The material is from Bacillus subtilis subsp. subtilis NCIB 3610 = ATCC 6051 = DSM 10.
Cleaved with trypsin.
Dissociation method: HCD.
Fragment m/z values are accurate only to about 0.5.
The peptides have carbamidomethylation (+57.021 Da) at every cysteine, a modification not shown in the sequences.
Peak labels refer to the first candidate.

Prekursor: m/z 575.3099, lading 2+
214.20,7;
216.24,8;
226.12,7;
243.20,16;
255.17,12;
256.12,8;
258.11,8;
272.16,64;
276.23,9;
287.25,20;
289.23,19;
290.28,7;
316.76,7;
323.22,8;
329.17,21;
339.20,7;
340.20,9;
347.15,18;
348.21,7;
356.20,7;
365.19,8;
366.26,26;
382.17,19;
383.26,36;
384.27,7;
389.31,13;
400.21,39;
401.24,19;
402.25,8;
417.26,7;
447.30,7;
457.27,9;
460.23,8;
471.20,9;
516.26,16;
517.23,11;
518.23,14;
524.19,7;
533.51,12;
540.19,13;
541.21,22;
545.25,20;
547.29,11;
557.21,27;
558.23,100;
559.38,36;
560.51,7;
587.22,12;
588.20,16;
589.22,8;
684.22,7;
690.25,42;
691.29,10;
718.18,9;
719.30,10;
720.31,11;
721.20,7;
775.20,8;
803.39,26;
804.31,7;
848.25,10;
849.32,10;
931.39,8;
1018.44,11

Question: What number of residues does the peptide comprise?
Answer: The peptide has 10 residues.

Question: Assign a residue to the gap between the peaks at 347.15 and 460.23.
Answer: For a gap of 113.08, the match is leucine or isoleucine (L/I), with residue mass 113.08.

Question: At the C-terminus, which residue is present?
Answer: Arginine, R.

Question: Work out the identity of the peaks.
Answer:
276.23,y2
389.31,y3
559.38,y5
690.25,y6
803.39,y7
1018.44,y9
347.15,b3
460.23,b4
329.17,b3-H2O
560.51,y5 isotope
691.29,y6 isotope
804.31,y7 isotope

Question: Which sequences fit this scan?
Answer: MSQLMGIITR
Chance of being right: 0.99